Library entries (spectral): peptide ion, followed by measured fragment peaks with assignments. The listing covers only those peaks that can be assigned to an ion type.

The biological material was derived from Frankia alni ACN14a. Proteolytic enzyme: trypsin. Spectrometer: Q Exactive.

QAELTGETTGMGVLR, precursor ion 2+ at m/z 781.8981
172.108 17 a2
175.119 24 y1
182.093 20 b2-H2O
183.077 14 b2-NH3
200.103 31 b2
215.139 11 internal-LT
288.203 9 y2
311.135 21 b3-H2O
312.118 22 b3-NH3
329.145 42 b3
424.219 13 b4-H2O
425.203 8 b4-NH3
444.293 11 y4
526.252 16 b5-NH3
632.358 19 y6
733.403 21 y7
772.890 54 precursor-H2O++
834.452 43 y8
963.493 16 y9
1020.514 100 y10
1121.562 90 y11
1234.647 32 y12
1363.690 26 y13
Certainty: 0.99

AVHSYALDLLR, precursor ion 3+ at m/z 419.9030
88.040 4 immonium D
110.072 18 immonium H
136.076 10 immonium Y
158.092 4 y1-NH3
175.119 38 y1
201.124 16 internal-LD-CO
225.099 7 internal-HS
229.118 13 internal-LD
271.176 11 y2-NH3
288.203 35 y2
290.162 4 b3-H2O
308.172 13 b3
342.202 3 internal-LDL
377.193 9 b4-H2O
395.203 12 b4
401.287 53 y3
459.195 6 internal-HSYA
498.303 5 y4-H2O
516.314 100 y4
530.270 5 a5
540.255 18 b5-H2O
558.266 15 b5
601.307 8 a6
611.290 6 b6-H2O
629.302 39 b6
629.402 12 y5
857.413 3 b8
Certainty: 0.99